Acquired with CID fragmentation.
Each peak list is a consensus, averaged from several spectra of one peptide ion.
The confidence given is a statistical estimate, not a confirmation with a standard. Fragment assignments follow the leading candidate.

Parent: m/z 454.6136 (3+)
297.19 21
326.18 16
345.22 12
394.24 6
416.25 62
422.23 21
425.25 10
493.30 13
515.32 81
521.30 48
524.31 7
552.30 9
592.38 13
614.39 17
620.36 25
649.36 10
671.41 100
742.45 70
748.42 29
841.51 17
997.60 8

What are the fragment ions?
345.22: y3 +AVR; 416.25: y4 +A; 515.32: y5 +V; 614.39: y6 +V; 671.41: y7 +G; 742.45: y8 +A; 841.51: y9 +V; 997.60: y11 +GV; 422.23: b5; 521.30: b6 +V; 620.36: b7 +V; 748.42: b9 +AG; 394.24: a5; 493.30: a6; 592.38: a7

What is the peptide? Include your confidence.
* PVPAGVVAGVVAAVR, firm, 99%

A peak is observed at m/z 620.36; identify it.
The identity of the m/z 620.36 peak is b7: the first 7 residues (PVPAGVV), charge 1+.

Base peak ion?
The ion y7 accounts for m/z 671.41: the last 7 residues (GVVAAVR), charge 1+.